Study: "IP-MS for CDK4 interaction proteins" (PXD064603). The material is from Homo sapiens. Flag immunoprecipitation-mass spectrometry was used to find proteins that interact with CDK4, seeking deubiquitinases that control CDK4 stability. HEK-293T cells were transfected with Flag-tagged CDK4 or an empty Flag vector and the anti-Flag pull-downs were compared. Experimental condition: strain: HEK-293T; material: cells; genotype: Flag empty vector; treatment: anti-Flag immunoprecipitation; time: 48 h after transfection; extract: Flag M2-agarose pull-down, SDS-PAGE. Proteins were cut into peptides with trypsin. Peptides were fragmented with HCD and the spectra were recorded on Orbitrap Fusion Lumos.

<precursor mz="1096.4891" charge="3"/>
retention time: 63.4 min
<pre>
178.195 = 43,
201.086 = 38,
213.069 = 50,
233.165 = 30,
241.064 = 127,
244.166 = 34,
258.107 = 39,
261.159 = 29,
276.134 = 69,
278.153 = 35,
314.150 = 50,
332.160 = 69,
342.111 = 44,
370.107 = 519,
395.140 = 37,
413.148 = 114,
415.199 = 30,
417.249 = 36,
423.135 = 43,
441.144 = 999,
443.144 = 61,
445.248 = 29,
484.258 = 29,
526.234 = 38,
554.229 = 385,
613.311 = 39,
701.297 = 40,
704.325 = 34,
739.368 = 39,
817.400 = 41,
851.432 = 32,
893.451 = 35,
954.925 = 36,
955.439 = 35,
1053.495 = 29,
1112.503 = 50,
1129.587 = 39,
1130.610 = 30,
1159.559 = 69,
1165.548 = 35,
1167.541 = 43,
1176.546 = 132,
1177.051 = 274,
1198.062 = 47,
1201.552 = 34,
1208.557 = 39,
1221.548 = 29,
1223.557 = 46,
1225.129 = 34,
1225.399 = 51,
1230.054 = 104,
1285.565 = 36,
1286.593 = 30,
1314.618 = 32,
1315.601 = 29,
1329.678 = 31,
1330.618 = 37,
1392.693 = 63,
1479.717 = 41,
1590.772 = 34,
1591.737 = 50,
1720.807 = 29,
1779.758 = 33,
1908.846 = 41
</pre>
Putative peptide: C[Pyro-carbamidomethyl]PEALFQPC[Carbamidomethyl]FLGMESC[Carbamidomethyl]GIHETTFNSIMK
P(correct): 40%
Marked peaks: 441.144: b4; 370.107: b3; 554.229: b5; 241.064: b2; 413.148: a4; 1230.054: y21²⁺; 276.134: internal FQ; 213.069: a2; 342.111: a3; 423.135: b4-H2O; 701.297: b6; 526.234: a5; 201.086: internal EA; 1285.565: y22-NH3²⁺; 278.153: y2; 233.165: internal LF-CO; 1053.495: y9-NH3; 261.159: internal LF